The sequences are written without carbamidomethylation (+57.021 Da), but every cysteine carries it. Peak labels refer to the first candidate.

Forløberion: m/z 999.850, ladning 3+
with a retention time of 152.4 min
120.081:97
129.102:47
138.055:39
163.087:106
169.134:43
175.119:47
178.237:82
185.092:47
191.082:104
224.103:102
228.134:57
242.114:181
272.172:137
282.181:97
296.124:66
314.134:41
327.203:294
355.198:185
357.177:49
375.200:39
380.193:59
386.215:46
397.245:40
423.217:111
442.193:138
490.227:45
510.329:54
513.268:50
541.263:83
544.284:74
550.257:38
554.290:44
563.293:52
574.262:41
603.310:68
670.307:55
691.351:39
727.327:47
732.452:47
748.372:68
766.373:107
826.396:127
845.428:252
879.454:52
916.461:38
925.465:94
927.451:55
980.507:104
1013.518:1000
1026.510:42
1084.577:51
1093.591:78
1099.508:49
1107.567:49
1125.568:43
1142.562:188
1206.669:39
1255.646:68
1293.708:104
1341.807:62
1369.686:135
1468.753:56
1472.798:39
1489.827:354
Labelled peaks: 120.081: imm(F); 163.087: a1; 175.119: y1; 185.092: PS internal; 191.082: b1; 228.134: QV internal; 272.172: y2; 296.124: PSE-H2O internal; 314.134: PSE internal; 327.203: LVN internal; 357.177: EQV internal; 386.215: y3; 423.217: y8^2+; 442.193: PSEQ internal; 541.263: PSEQV internal; 544.284: y5; 574.262: PGFSAN internal; 670.307: PSEQVE internal; 691.351: y6; 748.372: y7; 845.428: y8; 916.461: y9; 1013.518: y10; 1099.508: b10-H2O; 1142.562: y11; 1255.646: y12; 1369.686: y13; 1468.753: y14
What it could be:
1. (carb)-FTPSEQVEGVVVTLVNLEPAPGFSANPR (prob. 0.80)

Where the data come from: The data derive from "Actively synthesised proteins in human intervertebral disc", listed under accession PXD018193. Sample origin: Homo sapiens. Conditions of this sample: material: nucleus pulposus; clinical group: adolescent idiopathic scoliosis (young, non-degenerated); treatment: ex vivo explant culture with heavy arginine and lysine in hypoxia (1% oxygen); time: 7 days; medium: arginine- and lysine-free alpha-MEM with 10% dialysed FBS, Arg6 and Lys4. The proteins had been digested by trypsin. Recorded with HCD fragmentation (instrument: Orbitrap Fusion Lumos).